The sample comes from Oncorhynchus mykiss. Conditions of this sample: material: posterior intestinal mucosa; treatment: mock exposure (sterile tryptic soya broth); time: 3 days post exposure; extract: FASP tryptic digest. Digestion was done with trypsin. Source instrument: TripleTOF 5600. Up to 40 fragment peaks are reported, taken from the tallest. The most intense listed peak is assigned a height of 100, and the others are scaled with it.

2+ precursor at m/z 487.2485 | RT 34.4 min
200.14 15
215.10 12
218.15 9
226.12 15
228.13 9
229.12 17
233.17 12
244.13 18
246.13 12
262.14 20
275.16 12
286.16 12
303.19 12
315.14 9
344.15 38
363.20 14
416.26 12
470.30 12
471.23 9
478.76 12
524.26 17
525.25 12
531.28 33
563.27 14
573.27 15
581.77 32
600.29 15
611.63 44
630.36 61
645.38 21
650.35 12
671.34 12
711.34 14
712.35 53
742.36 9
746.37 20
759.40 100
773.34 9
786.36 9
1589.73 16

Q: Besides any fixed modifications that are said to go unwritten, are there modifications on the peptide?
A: The answer is no.

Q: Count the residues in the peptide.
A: 8 residues in total.

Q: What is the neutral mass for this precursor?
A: By the relation M = (m/z − 1.00728) × 2, M is 972.482 Da.

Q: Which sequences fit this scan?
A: {"DVEVDIQR": "firm"}

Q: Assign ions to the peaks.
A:
759.40: y6
630.36: y5
344.15: b3
531.28: y4
215.10: b2
671.34: b6
416.26: y3
742.36: y6-NH3

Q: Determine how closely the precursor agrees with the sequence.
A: That is an error of -5.3 ppm, since the calculated m/z is 487.2511.